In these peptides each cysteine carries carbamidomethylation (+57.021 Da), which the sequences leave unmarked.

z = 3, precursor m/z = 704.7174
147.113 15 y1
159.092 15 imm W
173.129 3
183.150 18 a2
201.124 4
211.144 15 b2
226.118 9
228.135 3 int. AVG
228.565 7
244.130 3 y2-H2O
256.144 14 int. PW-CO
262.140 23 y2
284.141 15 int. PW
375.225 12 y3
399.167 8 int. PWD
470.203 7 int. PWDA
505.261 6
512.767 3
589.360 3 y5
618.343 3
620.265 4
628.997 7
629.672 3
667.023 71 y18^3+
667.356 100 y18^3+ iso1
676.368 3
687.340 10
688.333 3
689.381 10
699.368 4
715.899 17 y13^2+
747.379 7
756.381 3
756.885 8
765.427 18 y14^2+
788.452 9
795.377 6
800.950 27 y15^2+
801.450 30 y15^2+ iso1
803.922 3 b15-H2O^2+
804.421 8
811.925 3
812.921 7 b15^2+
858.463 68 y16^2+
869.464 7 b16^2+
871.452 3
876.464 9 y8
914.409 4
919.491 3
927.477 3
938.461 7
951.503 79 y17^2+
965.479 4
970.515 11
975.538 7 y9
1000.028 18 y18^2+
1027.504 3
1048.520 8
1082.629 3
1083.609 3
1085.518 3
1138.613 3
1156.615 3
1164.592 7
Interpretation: LPWDAVGRLEVGTETIIDK
How sure: 0.99
Other contenders: none
Modified residues: none; Elemental formula: C95H154N24O30; Monoisotopic mass: 2111.1263 Da; Error: +1.9 ppm; Share of listed intensity explained: 76%; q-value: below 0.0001; Protein match: Hydroxymethylglutaryl-CoA synthase, mitochondrial (Hmgcs2, P54869); Location: 119-137; Protein's organism: Mus musculus; Order not shown by the fragments: G7-E10, G12-E14

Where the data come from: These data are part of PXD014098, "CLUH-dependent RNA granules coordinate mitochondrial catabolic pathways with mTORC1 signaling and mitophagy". In terms of species, the sample is from Mus musculus. The study asks how the mRNA-binding protein CLUH organises mitochondrial metabolism in liver cells in response to nutrients. Label-free proteomics compared primary hepatocytes from liver-specific Cluh knockout mice and wild-type littermates, under basal glucose-rich medium and after 2 h of HBSS starvation. Conditions of this sample: material: primary hepatocytes; genotype: liver-specific Cluh knockout. Proteolytic enzyme: trypsin. Run on Q Exactive, fragmented with HCD.